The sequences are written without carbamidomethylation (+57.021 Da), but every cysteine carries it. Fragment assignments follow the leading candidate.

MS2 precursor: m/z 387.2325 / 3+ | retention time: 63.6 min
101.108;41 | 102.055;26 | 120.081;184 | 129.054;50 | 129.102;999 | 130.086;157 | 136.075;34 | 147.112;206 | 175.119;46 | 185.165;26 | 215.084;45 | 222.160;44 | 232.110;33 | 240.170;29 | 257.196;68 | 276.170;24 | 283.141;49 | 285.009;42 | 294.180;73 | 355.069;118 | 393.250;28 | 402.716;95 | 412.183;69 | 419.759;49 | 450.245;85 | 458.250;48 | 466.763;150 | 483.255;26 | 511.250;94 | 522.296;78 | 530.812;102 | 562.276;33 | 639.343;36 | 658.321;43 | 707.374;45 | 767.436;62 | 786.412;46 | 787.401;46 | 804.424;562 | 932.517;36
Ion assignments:
mz,ion
147.112,y1
294.180,y2
393.250,y3
522.296,y4
707.374,y6
804.424,y7
402.716,y7++
932.517,y8
466.763,y8++
530.812,y9++
767.436,b7
129.102,y1-H2O
130.086,y1-NH3
276.170,y2-H2O
786.412,y7-H2O
787.401,y7-NH3
458.250,y8-NH3++
257.196,internal-KK
283.141,internal-PGQ
412.183,internal-PGQE
511.250,internal-PGQEV
658.321,internal-PGQEVF
101.108,immonium K
102.055,immonium E
120.081,immonium F
Putative IDs:
#1 VKKPGQEVFK - firm
Molecular formula: C54H90N14O14 | Protein match: EF-hand domain-containing family member C2 (EFHC2, Q5JST6) | Position in protein: 487-496 | Taxon: Homo sapiens | Residues whose order the peaks leave open: G5-Q6

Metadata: Sample from Homo sapiens. Experimental condition: material: ejaculated spermatozoa. Enzymatic digestion was performed using trypsin. Precursors were fragmented using HCD.